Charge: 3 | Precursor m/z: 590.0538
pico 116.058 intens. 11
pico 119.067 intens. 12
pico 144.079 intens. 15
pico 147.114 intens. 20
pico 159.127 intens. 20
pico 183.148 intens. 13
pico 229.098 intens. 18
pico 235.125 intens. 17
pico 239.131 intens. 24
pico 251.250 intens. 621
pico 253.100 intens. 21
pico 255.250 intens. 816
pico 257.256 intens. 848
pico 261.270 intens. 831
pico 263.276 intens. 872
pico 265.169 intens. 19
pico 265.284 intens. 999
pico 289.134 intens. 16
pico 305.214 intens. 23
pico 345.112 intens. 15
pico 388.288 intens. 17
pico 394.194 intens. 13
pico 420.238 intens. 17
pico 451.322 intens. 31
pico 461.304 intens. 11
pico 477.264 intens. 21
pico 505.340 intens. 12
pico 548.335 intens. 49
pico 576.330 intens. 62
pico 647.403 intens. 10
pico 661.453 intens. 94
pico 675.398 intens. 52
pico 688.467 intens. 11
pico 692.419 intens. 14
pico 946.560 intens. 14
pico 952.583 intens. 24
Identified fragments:
cleaved tag: 305.21
b(1): 420.24
y(1): 451.32
b(2): 477.26
a(3): 548.34
b(3): 576.33
a(4): 647.40
y(3): 661.45
b(4): 675.40
Best match: [TMTpro]-DGVVK[TMTpro]PLK[TMTpro], probability 90%
Modified residues: a TMTpro tag on the N-terminus, a TMTpro tag on K5 and a TMTpro tag on K8 | Theoretical neutral mass: 1767.1440 Da | Precursor mass error: -2.5 ppm | Matched intensity: 6% | Cleavages seen: 6 of 7 | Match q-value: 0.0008

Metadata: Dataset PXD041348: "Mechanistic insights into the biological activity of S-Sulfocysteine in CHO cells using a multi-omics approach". Species of origin: Cricetulus griseus. Sample conditions: run type: fraction series; strain: CHO-K1 GS; material: cells; extract: tryptic peptides, high pH reversed-phase fraction; fraction: fraction 4. The enzyme used for digestion was trypsin. The instrument was timsTOF Pro.